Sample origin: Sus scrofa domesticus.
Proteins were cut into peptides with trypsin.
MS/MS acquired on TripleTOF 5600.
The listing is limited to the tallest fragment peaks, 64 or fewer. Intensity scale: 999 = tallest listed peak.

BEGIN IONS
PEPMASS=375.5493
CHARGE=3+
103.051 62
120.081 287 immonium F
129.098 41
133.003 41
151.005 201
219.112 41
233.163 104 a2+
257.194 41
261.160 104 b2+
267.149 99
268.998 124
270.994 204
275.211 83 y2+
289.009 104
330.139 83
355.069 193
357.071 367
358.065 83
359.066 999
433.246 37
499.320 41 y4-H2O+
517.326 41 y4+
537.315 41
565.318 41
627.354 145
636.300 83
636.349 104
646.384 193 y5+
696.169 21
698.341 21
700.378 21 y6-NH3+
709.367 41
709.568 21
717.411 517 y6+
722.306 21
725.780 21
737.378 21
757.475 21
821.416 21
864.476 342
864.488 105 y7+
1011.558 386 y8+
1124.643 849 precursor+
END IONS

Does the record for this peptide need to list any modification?
No.

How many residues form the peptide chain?
Length: 9 residues.

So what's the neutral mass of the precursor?
1123.626 Da, from (m/z − 1.00728) × 3.

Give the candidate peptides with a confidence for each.
IFFAEEIKK - 0.99